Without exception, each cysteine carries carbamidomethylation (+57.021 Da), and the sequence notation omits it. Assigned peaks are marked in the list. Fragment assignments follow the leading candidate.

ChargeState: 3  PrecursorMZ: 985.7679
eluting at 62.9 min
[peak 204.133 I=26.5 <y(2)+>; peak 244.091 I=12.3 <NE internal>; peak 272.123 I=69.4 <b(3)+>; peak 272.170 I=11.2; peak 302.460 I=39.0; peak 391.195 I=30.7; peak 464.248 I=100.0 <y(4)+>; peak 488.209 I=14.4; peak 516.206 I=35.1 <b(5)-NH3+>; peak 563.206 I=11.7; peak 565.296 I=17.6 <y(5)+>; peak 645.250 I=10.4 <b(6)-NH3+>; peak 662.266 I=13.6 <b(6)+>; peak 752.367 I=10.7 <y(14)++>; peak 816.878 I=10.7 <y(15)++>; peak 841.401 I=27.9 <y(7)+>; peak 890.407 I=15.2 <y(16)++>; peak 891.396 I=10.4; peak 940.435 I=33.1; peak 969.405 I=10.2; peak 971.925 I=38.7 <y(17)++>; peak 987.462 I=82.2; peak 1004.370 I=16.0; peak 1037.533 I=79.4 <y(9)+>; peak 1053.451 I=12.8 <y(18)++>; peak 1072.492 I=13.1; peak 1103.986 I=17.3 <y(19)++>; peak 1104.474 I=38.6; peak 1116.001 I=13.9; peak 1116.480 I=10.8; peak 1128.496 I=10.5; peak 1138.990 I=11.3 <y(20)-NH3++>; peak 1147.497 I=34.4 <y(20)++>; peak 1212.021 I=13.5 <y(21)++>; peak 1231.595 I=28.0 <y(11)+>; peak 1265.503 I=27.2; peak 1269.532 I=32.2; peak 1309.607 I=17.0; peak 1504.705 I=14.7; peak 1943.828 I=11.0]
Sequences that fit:
1. VGDFNESTYYM[Oxidation]EGNTGHPVFETPYGK (firm, 99%)
Mods: oxidation on M11 | Monoisotopic mass: 2954.2705 Da | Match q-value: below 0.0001 | Precursor neutral mass: 2954.282 Da | Residues the ladder does not order: V1-D3, F4-N5, G13-T15, G16-H17, P18-V19, F20-E21, P23-Y24, G25-K26

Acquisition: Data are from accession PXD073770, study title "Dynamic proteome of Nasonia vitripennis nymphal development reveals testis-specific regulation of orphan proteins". Sample origin: Nasonia vitripennis. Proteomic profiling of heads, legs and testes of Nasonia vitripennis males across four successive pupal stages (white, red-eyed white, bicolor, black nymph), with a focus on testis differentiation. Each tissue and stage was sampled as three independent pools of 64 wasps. Enzymatic digestion was performed using trypsin. Mass spectrometer used: Q Exactive HF.